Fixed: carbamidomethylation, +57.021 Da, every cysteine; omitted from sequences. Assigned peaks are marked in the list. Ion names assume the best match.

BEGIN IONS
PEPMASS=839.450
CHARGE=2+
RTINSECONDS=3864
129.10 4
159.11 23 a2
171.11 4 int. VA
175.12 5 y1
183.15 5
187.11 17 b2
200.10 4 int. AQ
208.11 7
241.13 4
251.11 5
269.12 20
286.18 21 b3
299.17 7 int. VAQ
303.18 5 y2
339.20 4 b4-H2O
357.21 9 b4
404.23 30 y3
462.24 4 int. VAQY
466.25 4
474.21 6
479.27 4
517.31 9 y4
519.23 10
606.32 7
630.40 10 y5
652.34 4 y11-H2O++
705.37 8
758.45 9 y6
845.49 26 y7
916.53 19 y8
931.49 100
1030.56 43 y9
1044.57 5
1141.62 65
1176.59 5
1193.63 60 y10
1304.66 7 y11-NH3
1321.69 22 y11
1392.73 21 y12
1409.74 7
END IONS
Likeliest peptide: SVVAQYNASQLITQR
Probability correct: 0.99
Other possibilities: none in contention
Formula: C72H120N22O24
Calculated monoisotopic mass: 1676.8846 Da
Cleavages seen: 13 of 14
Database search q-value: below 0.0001
Measured neutral mass: 1676.885 Da
Order not fixed by the main ion series: S1-V2

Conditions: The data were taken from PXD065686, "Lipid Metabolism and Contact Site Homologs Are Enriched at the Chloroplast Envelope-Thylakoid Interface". The material is from Lathyrus oleraceus. Sample details: material: chloroplast membrane fraction; extract: sucrose gradient membrane fraction, in-gel tryptic digest. Protease used: trypsin. Acquisition instrument: Orbitrap Eclipse.